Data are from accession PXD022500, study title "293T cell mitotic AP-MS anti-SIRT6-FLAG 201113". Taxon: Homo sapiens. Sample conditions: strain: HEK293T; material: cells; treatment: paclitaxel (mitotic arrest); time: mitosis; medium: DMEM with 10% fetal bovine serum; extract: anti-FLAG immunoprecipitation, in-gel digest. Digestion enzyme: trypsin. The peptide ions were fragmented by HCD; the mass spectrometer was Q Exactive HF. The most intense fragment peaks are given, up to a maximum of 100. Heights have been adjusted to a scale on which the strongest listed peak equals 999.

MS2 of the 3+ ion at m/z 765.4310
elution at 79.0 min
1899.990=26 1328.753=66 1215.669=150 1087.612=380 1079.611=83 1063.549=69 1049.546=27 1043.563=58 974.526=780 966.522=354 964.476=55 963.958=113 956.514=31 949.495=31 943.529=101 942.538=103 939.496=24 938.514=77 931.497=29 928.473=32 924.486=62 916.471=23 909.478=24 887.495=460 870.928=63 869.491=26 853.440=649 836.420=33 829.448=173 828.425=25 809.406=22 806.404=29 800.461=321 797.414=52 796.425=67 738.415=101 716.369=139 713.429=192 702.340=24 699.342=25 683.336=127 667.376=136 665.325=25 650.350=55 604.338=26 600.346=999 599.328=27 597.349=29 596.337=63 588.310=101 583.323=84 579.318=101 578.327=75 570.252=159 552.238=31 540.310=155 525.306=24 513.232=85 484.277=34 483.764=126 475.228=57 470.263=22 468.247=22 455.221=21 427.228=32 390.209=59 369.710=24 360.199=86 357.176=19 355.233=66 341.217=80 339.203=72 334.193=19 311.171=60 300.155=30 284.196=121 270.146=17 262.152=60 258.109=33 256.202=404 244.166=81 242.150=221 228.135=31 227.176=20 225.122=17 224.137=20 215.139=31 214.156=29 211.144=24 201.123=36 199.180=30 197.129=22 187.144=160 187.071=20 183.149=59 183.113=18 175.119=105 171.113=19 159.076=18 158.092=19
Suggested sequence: [+57.0215]-LLGPSAAADILQLSSSLPLQSR
Match confidence: 0.45
Ions assigned:
158.092  y1-NH3
159.076  int. SA
171.113  b1
175.119  y1
183.113  int. LS-H2O
183.149  int. LP-CO
187.071  int. AD
199.180  int. IL-CO
201.123  int. LS
211.144  int. LP
214.156  int. LQ-CO
227.176  int. IL
242.150  int. LQ
256.202  a2
258.109  int. AAD
262.152  y2
284.196  b2
300.155  int. ADI
339.203  int. PLQ
341.217  b3
355.233  int. ILQ
390.209  y3
470.263  int. DILQ
513.232  int. PSAAAD
525.306  b5
578.327  b6-H2O
583.323  y5-NH3
596.337  b6
599.328  y11-H2O^2
600.346  y5
667.376  b7
713.429  y6
738.415  b8
800.461  y7
853.440  b9
869.491  y8-H2O
887.495  y8
956.514  y9-H2O
966.522  b10
974.526  y9
1079.611  b11
1087.612  y10
1215.669  y11
1328.753  y12